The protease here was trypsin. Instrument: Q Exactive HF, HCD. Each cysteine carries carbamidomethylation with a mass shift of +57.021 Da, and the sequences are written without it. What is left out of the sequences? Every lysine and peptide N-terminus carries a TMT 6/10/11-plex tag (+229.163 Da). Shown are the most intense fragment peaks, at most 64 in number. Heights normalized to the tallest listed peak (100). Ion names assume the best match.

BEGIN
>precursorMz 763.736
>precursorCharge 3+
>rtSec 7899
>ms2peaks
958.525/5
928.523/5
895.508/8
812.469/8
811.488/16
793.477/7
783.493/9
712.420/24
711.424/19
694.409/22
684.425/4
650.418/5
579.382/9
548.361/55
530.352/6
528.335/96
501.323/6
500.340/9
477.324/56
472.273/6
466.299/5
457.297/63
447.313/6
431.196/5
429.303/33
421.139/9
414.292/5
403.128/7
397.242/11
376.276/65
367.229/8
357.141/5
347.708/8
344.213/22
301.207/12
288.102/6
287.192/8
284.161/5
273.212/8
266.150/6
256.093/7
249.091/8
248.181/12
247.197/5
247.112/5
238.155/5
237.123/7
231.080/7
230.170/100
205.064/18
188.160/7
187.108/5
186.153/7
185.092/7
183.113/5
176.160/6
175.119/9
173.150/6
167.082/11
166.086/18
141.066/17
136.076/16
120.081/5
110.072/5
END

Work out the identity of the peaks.
376.276,y1
477.324,y2
548.361,y3
711.424,y4
812.469,y5
287.192,b1
344.213,b2
457.297,b3
528.335,b4
712.420,b6
811.488,b7
958.525,b8
530.352,y3-H2O
895.508,y6-CH4SO
694.409,b6-H2O
793.477,b7-H2O
429.303,a3
500.340,a4
684.425,a6
783.493,a7
167.082,PS-H2O internal
185.092,PS internal
187.108,SV internal
205.064,M(ox)G internal
231.080,M(ox)T-H2O internal
247.112,VM(ox) internal
249.091,M(ox)T internal
266.150,PSV-H2O internal
284.161,PSV internal
421.139,M(ox)GTD internal
431.196,PSVM(ox) internal
136.076,Y immonium
230.170,whole tag

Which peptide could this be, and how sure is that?
- GGIAPSVM(ox)GTDVM(ox)TYATK [0.99]

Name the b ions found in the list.
b1, b2, b3, b4, b6, b7 and b8.